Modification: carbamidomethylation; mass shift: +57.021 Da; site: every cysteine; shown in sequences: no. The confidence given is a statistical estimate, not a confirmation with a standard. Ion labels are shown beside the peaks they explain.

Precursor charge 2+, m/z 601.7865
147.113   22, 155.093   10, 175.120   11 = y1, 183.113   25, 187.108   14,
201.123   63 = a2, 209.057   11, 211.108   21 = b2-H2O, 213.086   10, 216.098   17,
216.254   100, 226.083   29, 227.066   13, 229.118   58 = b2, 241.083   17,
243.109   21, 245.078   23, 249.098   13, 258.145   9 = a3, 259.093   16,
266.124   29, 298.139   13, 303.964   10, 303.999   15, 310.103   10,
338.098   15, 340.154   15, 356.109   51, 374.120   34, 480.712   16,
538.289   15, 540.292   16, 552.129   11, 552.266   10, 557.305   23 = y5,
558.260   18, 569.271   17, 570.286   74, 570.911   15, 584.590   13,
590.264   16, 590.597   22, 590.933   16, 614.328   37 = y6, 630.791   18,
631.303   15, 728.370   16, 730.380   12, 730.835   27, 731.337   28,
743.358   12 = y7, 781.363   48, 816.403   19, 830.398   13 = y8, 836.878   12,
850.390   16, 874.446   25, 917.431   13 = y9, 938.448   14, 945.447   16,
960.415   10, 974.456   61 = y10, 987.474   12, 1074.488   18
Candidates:
  VEGSSEGPGVER	near certain, 99%
Calculated monoisotopic mass: 1201.5575 Da
Error: +0.8 ppm
Organism: Bos taurus

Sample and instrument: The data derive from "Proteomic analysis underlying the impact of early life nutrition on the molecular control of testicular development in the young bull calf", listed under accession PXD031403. This one is from Bos taurus. Sample conditions: material: testes parenchyma. Enzyme used for proteolysis: trypsin. Precursors were fragmented using HCD; instrument: Q Exactive.